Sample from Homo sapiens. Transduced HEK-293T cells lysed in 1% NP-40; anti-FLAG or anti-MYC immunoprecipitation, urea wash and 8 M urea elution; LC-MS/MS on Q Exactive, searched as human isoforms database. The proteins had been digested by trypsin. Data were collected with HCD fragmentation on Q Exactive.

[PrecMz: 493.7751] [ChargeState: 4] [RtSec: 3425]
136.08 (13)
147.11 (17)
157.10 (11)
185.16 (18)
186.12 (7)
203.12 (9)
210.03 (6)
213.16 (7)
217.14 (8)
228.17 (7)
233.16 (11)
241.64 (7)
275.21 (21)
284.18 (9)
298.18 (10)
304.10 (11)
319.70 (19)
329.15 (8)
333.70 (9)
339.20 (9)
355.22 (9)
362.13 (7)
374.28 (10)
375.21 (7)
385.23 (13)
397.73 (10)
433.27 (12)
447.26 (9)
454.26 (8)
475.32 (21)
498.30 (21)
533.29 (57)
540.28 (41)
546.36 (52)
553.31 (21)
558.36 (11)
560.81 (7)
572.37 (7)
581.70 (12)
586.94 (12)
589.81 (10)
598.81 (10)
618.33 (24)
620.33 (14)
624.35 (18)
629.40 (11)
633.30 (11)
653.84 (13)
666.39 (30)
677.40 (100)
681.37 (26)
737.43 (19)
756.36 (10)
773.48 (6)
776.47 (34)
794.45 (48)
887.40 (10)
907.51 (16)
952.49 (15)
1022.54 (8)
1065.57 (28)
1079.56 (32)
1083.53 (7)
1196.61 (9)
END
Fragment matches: 147.11 y1, 275.21 y2, 374.28 y3, 475.32 y4, 546.36 y5, 677.40 y6, 339.20 y6²⁺, 776.47 y7, 907.51 y8, 454.26 y8²⁺, 1022.54 y9, 1079.56 y10, 540.28 y10²⁺, 589.81 y11²⁺, 618.33 y12²⁺, 653.84 y13²⁺, 620.33 y18³⁺, 498.30 b4, 298.18 b5²⁺, 666.39 b6, 333.70 b6²⁺, 737.43 b7, 794.45 b8, 397.73 b8²⁺, 447.26 b9²⁺, 1065.57 b11, 533.29 b11²⁺, 1196.61 b12, 598.81 b12²⁺, 157.10 int(GV), 228.17 int(VK), 304.10 int(GDM), 329.15 int(GVGD)
Top hit: LN[Deamidated]RLPAAGVGDMVMATVKK [0.90]
Molecular formula: C85H150N24O25S2
Mass error: +3.4 ppm
Share of listed intensity explained: 68%
Cleavages seen: 16 of 18
Protein: Large ribosomal subunit protein uL14 (RPL23, P62829)
Position in protein: 49-67
Protein's organism: Homo sapiens
Stretches of unproven order: N2-L4